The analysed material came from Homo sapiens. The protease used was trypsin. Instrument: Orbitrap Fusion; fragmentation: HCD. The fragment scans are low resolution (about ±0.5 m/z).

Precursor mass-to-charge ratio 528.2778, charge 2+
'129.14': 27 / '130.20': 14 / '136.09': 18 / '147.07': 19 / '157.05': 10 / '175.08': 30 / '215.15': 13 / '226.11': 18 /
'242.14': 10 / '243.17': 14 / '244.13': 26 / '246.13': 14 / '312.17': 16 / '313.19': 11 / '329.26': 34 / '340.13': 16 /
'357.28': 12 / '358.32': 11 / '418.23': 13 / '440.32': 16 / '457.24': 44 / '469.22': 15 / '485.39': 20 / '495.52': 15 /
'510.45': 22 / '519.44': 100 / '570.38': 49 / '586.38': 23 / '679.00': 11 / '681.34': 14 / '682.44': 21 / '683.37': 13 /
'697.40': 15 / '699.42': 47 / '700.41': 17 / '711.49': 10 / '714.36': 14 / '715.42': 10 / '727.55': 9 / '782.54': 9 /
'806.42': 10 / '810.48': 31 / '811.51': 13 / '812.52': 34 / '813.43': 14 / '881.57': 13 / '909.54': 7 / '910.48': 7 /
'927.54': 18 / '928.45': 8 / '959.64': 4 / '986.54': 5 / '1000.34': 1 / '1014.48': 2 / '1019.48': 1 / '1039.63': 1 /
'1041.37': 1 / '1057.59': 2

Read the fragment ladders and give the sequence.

The precursor is at m/z 528.2778, its charge is 2+, and its neutral mass is 1054.541 Da.

y ions, from the C-terminus, starting at water plus a proton (19.018):
y1 175.08: +156.06 = R
y? 457.24: +282.16 = a gap (residues unknown)
y? 570.38: +113.14 = L/I
y? 699.42: +129.04 = E
y? 812.52: +113.10 = L/I
y? 927.54: +115.02 = D
Interval from the last y ion to the full peptide (MH+): 128.01 = K/Q

b ladder, starting at 1.007 for a proton, read from the N-terminus:
b2 244.13: +243.12 = a mass that would fit D + K/Q, or E + N, or G + W, or R + S
b3 357.28: +113.15 = L/I
b? 727.55: +370.27 = a gap (residues unknown)
b? 881.57: +154.02 = a mass that would fit G + P
Going from the last b ion to the whole peptide (MH+ minus water): 155.97 = R

Across the two ladders, b 727.55 to the complement of y 457.24: 128.23 = K/Q

These steps get as far as (K/Q)DLEL(K/Q)[gap 154.02]R, leaving the gaps open. Read L as L or I.

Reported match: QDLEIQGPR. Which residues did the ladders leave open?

- GP: calculated 154.074, observed 154.02
The whole peptide comes to 1054.541 Da, against 1054.541 measured.

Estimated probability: 99%
Matched peaks: 519.44 [precursor-H2O++], 570.38 [y5+], 699.42 [y6+], 457.24 [y4+], 812.52 [y7+], 329.26 [y3+ or a3+], 175.08 [y1+], 244.13 [b2+], 682.44 [y6-NH3+], 927.54 [y8+], 226.11 [b2-H2O+], 700.41 [y6+ iso1], 312.17 [y3-NH3+], 340.13 [b3-NH3+], 469.22 [b4-NH3+], 813.43 [y7+ iso1], 881.57 [b8+], 357.28 [b3+], 157.05 [y1-H2O+], 727.55 [b6+], 928.45 [y8+ iso1], 909.54 [y8-H2O+]